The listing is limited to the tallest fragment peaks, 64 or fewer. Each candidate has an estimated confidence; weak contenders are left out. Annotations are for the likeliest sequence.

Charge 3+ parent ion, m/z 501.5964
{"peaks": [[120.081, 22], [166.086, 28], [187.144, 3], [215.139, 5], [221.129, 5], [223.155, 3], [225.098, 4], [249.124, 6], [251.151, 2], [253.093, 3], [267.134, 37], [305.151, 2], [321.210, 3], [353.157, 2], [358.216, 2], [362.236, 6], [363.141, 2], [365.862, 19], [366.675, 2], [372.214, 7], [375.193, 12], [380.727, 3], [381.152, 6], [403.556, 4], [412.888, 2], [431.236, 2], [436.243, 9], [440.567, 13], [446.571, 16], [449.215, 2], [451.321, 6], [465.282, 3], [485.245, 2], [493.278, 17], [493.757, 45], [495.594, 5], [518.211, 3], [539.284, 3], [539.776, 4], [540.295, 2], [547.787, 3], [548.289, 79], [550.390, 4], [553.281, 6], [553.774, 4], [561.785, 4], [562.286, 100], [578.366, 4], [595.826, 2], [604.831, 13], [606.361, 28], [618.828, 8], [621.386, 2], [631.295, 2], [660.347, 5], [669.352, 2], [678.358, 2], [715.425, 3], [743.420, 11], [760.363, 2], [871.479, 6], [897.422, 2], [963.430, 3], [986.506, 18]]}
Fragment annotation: y1 (166.086) | y2 (267.134) | y6 (760.363) | y7 (897.422) | y7^2 (449.215) | b1 (362.236) | b2 (493.278) | b3 (606.361) | b4 (743.420) | b4^2 (372.214) | b5 (871.479) | b5^2 (436.243) | b6 (986.506) | b6^2 (493.757) | b7^2 (562.286) | b8^2 (618.828) | b9^2 (669.352) | y2-18 (249.124) | b6-17^2 (485.245) | b7-18^2 (553.281) | b7-17^2 (553.774) | b9-18^2 (660.347) | a2 (465.282) | a3 (578.366) | a4 (715.425) | precursor-18^3 (495.594) | int(IT-28) (187.144) | int(IT) (215.139) | int(LH-28) (223.155) | int(DH-28) (225.098) | int(LH) (251.151) | int(DH) (253.093) | int(HQD) (381.152) | int(HQDH) (518.211) | F immonium (120.081)
Best match: [TMTpro]-GMLHQDHITF [99%]
Modified residues: a TMTpro tag on the N-terminus
Calculated mass: 1501.7672 Da
Mass error: +0.1 ppm
Bond coverage: 9 of 9
Taxon: Mus musculus
Peptide ends: one end was not made by the enzyme
Residues whose order the peaks leave open: none

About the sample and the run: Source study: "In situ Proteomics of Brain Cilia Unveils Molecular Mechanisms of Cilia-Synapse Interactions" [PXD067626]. This one is from Mus musculus. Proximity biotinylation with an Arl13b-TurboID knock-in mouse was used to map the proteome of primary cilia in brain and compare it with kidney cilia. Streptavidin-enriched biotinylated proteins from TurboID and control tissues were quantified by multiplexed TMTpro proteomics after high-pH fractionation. Sample conditions: extract: streptavidin-enriched biotinylated proteins; fraction: fraction 6. Digestion was done with trypsin. Acquired with HCD fragmentation.